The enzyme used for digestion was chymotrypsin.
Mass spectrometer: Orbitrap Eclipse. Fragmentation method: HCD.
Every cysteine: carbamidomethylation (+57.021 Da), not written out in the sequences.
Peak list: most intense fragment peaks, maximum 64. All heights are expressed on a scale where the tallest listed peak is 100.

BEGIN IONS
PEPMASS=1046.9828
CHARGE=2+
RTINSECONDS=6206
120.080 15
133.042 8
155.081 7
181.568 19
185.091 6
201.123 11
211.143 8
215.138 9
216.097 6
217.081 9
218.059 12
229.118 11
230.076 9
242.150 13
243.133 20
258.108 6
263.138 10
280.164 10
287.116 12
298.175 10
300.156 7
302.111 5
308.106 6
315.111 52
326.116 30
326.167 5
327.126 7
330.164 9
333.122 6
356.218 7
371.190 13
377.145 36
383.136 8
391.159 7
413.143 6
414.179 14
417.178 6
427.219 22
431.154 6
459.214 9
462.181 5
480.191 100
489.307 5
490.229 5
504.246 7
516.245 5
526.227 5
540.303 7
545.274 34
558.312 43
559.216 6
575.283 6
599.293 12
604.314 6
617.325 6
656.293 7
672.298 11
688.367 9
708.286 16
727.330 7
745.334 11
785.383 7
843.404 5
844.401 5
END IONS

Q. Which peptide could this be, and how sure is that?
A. SELESQAVEALDLPMPGCF
Probability: 0.99

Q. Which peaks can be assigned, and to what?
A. 480.191 is y4; 315.111 is int. PGC; 326.116 is y2; 708.286 is y6; 120.080 is imm. F; 371.190 is int. AVEA; 745.334 is b7; 217.081 is b2; 330.164 is b3; 133.042 is imm. C(cam); 383.136 is y3; 656.293 is b6-H2O; 727.330 is b7-H2O; 300.156 is int. AVE; 308.106 is y2-H2O; 326.167 is int. DLP; 844.401 is b8; 462.181 is y4-H2O